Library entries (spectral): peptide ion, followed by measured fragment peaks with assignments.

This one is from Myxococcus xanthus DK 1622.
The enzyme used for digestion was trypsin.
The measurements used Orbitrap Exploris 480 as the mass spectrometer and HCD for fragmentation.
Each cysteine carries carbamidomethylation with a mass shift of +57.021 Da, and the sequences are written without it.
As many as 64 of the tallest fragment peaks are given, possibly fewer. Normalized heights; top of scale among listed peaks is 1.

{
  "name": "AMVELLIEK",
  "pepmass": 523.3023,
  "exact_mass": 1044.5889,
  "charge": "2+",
  "ms2": [
  {"mz": 843.5183, "intensity": 1.000, "assignment": "y7"},
  {"mz": 744.4507, "intensity": 0.702, "assignment": "y6"},
  {"mz": 615.4083, "intensity": 0.349, "assignment": "y5"},
  {"mz": 389.2406, "intensity": 0.189, "assignment": "y3"},
  {"mz": 502.3239, "intensity": 0.166, "assignment": "y4"},
  {"mz": 342.2024, "intensity": 0.144, "assignment": "int VEL"},
  {"mz": 276.1557, "intensity": 0.142, "assignment": "y2"},
  {"mz": 455.2868, "intensity": 0.140, "assignment": "int VELL"},
  {"mz": 356.2175, "intensity": 0.105, "assignment": "int ELL"},
  {"mz": 258.1450, "intensity": 0.082, "assignment": "y2-H2O"},
  {"mz": 674.3955, "intensity": 0.073},
  {"mz": 726.4364, "intensity": 0.071, "assignment": "y6-H2O"},
  {"mz": 974.5557, "intensity": 0.064, "assignment": "y8"},
  {"mz": 302.1527, "intensity": 0.055, "assignment": "b3"},
  {"mz": 422.2637, "intensity": 0.053, "assignment": "y7++"},
  {"mz": 795.3969, "intensity": 0.052},
  {"mz": 568.3727, "intensity": 0.048},
  {"mz": 469.3058, "intensity": 0.045, "assignment": "int ELLI"},
  {"mz": 579.3254, "intensity": 0.039},
  {"mz": 561.3147, "intensity": 0.036},
  {"mz": 427.2937, "intensity": 0.033},
  {"mz": 680.3680, "intensity": 0.033},
  {"mz": 646.4054, "intensity": 0.030},
  {"mz": 431.1964, "intensity": 0.030, "assignment": "b4"},
  {"mz": 584.3299, "intensity": 0.025},
  {"mz": 697.4118, "intensity": 0.024},
  {"mz": 544.2824, "intensity": 0.020, "assignment": "b5"},
  {"mz": 257.1313, "intensity": 0.019},
  {"mz": 598.3439, "intensity": 0.019},
  {"mz": 543.3011, "intensity": 0.019},
  {"mz": 487.7822, "intensity": 0.018, "assignment": "y8++"},
  {"mz": 888.4968, "intensity": 0.017},
  {"mz": 540.3755, "intensity": 0.016},
  {"mz": 360.1581, "intensity": 0.016, "assignment": "int MVE"},
  {"mz": 340.2589, "intensity": 0.014, "assignment": "int LLI"},
  {"mz": 441.3062, "intensity": 0.014},
  {"mz": 777.3856, "intensity": 0.014},
  {"mz": 773.4672, "intensity": 0.013},
  {"mz": 807.4971, "intensity": 0.013},
  {"mz": 338.2077, "intensity": 0.012, "assignment": "int ELL-H2O"},
  {"mz": 485.2623, "intensity": 0.012},
  {"mz": 615.2784, "intensity": 0.012},
  {"mz": 451.2750, "intensity": 0.011},
  {"mz": 657.3734, "intensity": 0.011},
  {"mz": 825.5091, "intensity": 0.011, "assignment": "y7-H2O"},
  {"mz": 403.2022, "intensity": 0.011, "assignment": "a4"},
  {"mz": 894.4730, "intensity": 0.010}
]
}
Assignment confidence: near certain

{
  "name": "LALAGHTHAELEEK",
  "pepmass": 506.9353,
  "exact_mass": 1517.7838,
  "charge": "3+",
  "ms2": [
  {"mz": 667.8391, "intensity": 1.000, "assignment": "y12++"},
  {"mz": 710.3361, "intensity": 0.804},
  {"mz": 611.2966, "intensity": 0.777, "assignment": "y11++"},
  {"mz": 703.3566, "intensity": 0.689, "assignment": "y13++"},
  {"mz": 575.7797, "intensity": 0.346, "assignment": "y10++"},
  {"mz": 276.1560, "intensity": 0.270, "assignment": "y2"},
  {"mz": 624.3101, "intensity": 0.236},
  {"mz": 558.7911, "intensity": 0.231},
  {"mz": 956.4673, "intensity": 0.221, "assignment": "y8"},
  {"mz": 658.8339, "intensity": 0.209, "assignment": "y12-H2O++"},
  {"mz": 681.8264, "intensity": 0.207},
  {"mz": 509.2570, "intensity": 0.199},
  {"mz": 258.1448, "intensity": 0.197, "assignment": "y2-H2O"},
  {"mz": 855.4216, "intensity": 0.187, "assignment": "y7"},
  {"mz": 718.3629, "intensity": 0.146, "assignment": "y6"},
  {"mz": 547.2714, "intensity": 0.133, "assignment": "y9++"},
  {"mz": 602.2921, "intensity": 0.122, "assignment": "y11-H2O++"},
  {"mz": 445.5626, "intensity": 0.121, "assignment": "y12+++"},
  {"mz": 694.3502, "intensity": 0.120, "assignment": "y13-H2O++"},
  {"mz": 589.7891, "intensity": 0.119},
  {"mz": 639.3192, "intensity": 0.115},
  {"mz": 272.1248, "intensity": 0.103},
  {"mz": 566.7732, "intensity": 0.102, "assignment": "y10-H2O++"},
  {"mz": 533.2454, "intensity": 0.100},
  {"mz": 445.2268, "intensity": 0.095},
  {"mz": 1059.5280, "intensity": 0.093},
  {"mz": 518.2817, "intensity": 0.082, "assignment": "y4"},
  {"mz": 298.2134, "intensity": 0.075, "assignment": "b3"},
  {"mz": 538.2612, "intensity": 0.072, "assignment": "y9-H2O++"},
  {"mz": 500.7455, "intensity": 0.070},
  {"mz": 817.3896, "intensity": 0.068},
  {"mz": 501.2594, "intensity": 0.067, "assignment": "b10++"},
  {"mz": 1065.4766, "intensity": 0.065},
  {"mz": 647.3312, "intensity": 0.061, "assignment": "y5"},
  {"mz": 266.1234, "intensity": 0.060, "assignment": "int AGH"},
  {"mz": 524.2411, "intensity": 0.054},
  {"mz": 1188.5709, "intensity": 0.051},
  {"mz": 331.2237, "intensity": 0.050},
  {"mz": 304.1634, "intensity": 0.050},
  {"mz": 387.1893, "intensity": 0.048, "assignment": "y3-H2O"},
  {"mz": 946.4372, "intensity": 0.046},
  {"mz": 469.2379, "intensity": 0.046, "assignment": "y13+++"},
  {"mz": 409.7066, "intensity": 0.045},
  {"mz": 1150.5607, "intensity": 0.044, "assignment": "y10"},
  {"mz": 551.2905, "intensity": 0.044},
  {"mz": 403.1670, "intensity": 0.044},
  {"mz": 530.2696, "intensity": 0.043},
  {"mz": 930.4812, "intensity": 0.042},
  {"mz": 405.1992, "intensity": 0.041, "assignment": "y3"},
  {"mz": 802.4042, "intensity": 0.041},
  {"mz": 888.4301, "intensity": 0.041},
  {"mz": 407.8678, "intensity": 0.041, "assignment": "y11+++"},
  {"mz": 1130.5564, "intensity": 0.039},
  {"mz": 327.1684, "intensity": 0.039},
  {"mz": 1075.4867, "intensity": 0.038},
  {"mz": 558.2678, "intensity": 0.038},
  {"mz": 379.2079, "intensity": 0.038, "assignment": "int LAGH"},
  {"mz": 351.2157, "intensity": 0.038},
  {"mz": 450.2431, "intensity": 0.037},
  {"mz": 504.2344, "intensity": 0.036},
  {"mz": 468.7234, "intensity": 0.035},
  {"mz": 688.3488, "intensity": 0.035},
  {"mz": 630.3077, "intensity": 0.035},
  {"mz": 701.8301, "intensity": 0.034}
]
}
Assignment confidence: near certain